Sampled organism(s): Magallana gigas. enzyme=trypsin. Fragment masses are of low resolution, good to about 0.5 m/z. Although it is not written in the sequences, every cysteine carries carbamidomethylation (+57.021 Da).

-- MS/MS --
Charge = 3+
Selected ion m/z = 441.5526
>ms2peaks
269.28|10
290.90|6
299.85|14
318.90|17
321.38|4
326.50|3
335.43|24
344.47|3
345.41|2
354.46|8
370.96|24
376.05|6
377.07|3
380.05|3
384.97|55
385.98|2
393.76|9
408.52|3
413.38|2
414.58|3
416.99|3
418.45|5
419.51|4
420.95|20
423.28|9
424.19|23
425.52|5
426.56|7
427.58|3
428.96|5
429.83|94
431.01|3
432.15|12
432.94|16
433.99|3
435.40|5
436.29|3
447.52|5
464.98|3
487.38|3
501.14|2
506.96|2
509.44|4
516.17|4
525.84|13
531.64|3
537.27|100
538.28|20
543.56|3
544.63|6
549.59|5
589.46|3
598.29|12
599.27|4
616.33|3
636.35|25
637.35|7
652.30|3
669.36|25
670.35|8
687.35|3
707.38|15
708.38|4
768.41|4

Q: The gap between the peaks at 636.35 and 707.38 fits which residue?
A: Taking the difference yields 71.03, in agreement with alanine (A), residue mass 71.04.

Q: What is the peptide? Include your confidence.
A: {"EKETQAVTDSSK": "99%"}

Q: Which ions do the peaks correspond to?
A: 537.27 [y5] | 384.97 [b7-H2O++] | 669.36 [b6-H2O] | 636.35 [y6] | 538.28 [y5 M+1] | 318.90 [y6++] | 707.38 [y7] | 598.29 [b5-H2O] | 269.28 [y5++] | 393.76 [b7++] | 670.35 [b6-H2O M+1] | 637.35 [y6 M+1] | 708.38 [y7 M+1] | 687.35 [b6] | 616.33 [b5]

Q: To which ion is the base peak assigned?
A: m/z 537.27 represents y5, namely the last 5 residues (TDSSK), charge 1+.

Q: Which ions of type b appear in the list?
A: b5, b6 and b7.

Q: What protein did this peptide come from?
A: Phosphoglycolate phosphatase (CGI_10000993, K1PLM9), residues 43 to 54.

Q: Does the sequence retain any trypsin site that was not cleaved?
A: Yes, 1: after K2.